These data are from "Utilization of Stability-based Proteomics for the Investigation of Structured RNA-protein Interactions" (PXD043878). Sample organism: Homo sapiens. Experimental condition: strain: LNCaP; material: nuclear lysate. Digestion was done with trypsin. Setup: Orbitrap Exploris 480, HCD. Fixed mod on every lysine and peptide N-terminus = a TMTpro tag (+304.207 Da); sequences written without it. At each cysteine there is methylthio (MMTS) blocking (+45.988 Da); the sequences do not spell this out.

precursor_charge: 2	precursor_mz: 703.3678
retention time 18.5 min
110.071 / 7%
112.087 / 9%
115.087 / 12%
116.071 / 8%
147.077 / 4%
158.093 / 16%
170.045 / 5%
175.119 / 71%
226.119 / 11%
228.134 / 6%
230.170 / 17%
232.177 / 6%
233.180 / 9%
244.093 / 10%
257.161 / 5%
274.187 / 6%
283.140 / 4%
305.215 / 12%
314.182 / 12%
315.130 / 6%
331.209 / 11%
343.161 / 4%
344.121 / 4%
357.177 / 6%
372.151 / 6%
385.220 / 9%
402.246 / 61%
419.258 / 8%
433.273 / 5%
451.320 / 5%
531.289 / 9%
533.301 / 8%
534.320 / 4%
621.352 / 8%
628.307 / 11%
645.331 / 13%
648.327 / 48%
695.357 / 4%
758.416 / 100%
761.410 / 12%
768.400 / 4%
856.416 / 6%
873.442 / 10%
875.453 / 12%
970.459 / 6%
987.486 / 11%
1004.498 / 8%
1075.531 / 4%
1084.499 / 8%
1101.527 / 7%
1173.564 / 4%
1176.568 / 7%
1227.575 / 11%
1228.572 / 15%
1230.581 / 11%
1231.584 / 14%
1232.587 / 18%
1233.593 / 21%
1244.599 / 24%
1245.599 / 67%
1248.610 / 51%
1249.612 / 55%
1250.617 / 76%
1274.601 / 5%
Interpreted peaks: 112.087 is imm. R-17; 158.093 is y1-17; 175.119 is y1; 228.134 is IN internal; 244.093 is NE internal; 257.161 is y2-17; 274.187 is y2; 305.215 is intact tag; 314.182 is y3-17; 315.130 is NEA internal; 331.209 is y3; 343.161 is NDI internal; 357.177 is INE internal; 372.151 is NEAG internal; 385.220 is y4-17; 402.246 is y4; 419.258 is b1; 531.289 is y5; 533.301 is b2; 628.307 is y6-17; 645.331 is y6; 648.327 is b3; 758.416 is y7; 761.410 is b4; 856.416 is y8-17; 873.442 is y8; 875.453 is b5; 970.459 is y9-17; 987.486 is y9; 1004.498 is b6; 1075.531 is b7
Proposed peptide: NNDINEAGVR
Match confidence: secure, 99%
Next best: none found
Chemical formula: C51[13C]7H97N17[15N]2O21; Monoisotopic mass: 1404.7282 Da; Error: -5.1 ppm; Share of listed intensity explained: 50%; Taxon: Homo sapiens; Observed mass: 1404.721 Da; Termini: one end was not made by the enzyme